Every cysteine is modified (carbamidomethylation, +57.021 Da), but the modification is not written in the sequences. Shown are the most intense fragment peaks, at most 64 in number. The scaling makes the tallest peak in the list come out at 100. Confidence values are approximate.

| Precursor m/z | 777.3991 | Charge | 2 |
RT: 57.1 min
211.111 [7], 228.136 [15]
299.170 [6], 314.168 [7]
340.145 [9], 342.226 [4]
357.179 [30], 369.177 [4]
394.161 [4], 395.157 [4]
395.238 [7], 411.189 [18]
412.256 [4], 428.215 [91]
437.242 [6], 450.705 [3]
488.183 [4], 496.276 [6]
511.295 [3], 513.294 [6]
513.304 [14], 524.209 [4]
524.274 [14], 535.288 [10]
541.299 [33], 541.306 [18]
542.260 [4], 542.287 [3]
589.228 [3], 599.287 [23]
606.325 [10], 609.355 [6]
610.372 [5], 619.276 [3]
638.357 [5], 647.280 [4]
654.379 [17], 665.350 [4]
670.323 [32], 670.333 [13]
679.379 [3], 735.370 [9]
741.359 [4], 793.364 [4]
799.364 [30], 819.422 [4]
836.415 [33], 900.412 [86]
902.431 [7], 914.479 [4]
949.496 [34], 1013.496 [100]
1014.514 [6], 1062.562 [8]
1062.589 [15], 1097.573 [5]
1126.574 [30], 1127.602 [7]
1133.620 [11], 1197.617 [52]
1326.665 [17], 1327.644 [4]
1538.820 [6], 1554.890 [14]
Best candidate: NLEAILTEAGM(ox)TFK (prob. 0.99)
Modifications: oxidation on M11
Formula: C68H112N16O23S
Calculated monoisotopic mass: 1552.7807 Da
Mass error: +1.9 ppm
Matched intensity: 79%
Protein: RidA family protein (D1631_01585, A0A3M7TCN2)
Position in protein: 56-69
Neutral mass: 1552.784 Da
Residues whose order the peaks leave open: N1-L2, M11-K14
Identified fragments:
211.111 [7] "b_2-17", 228.136 [15] "b_2"
299.170 [6] "?", 314.168 [7] "internal LEA"
340.145 [9] "b_3-17", 342.226 [4] "?"
357.179 [30] "b_3", 369.177 [4] "?"
394.161 [4] "?", 395.157 [4] "?"
395.238 [7] "?", 411.189 [18] "b_4-17"
412.256 [4] "?", 428.215 [91] "b_4"
437.242 [6] "?", 450.705 [3] "y_8^2"
488.183 [4] "?", 496.276 [6] "?"
511.295 [3] "?", 513.294 [6] "?"
513.304 [14] "a_5", 524.209 [4] "?"
524.274 [14] "b_5-17", 535.288 [10] "y_5-64"
541.299 [33] "b_5", 541.306 [18] "?"
542.260 [4] "y_4", 542.287 [3] "?"
589.228 [3] "?", 599.287 [23] "y_5"
606.325 [10] "y_6-64", 609.355 [6] "?"
610.372 [5] "?", 619.276 [3] "?"
638.357 [5] "?", 647.280 [4] "?"
654.379 [17] "b_6", 665.350 [4] "?"
670.323 [32] "y_6", 670.333 [13] "?"
679.379 [3] "?", 735.370 [9] "y_7-64"
741.359 [4] "?", 793.364 [4] "?"
799.364 [30] "y_7", 819.422 [4] "?"
836.415 [33] "y_8-64", 900.412 [86] "y_8"
902.431 [7] "?", 914.479 [4] "?"
949.496 [34] "y_9-64", 1013.496 [100] "y_9"
1014.514 [6] "?", 1062.562 [8] "?"
1062.589 [15] "y_10-64", 1097.573 [5] "?"
1126.574 [30] "y_10", 1127.602 [7] "?"
1133.620 [11] "y_11-64", 1197.617 [52] "y_11"
1326.665 [17] "y_12", 1327.644 [4] "?"
1538.820 [6] "?", 1554.890 [14] "?"

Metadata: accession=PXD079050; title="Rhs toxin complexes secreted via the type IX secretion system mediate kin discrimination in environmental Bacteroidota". Material from Chryseobacterium nematophagum was analysed. Cleaved with trypsin. MS used: timsTOF HT.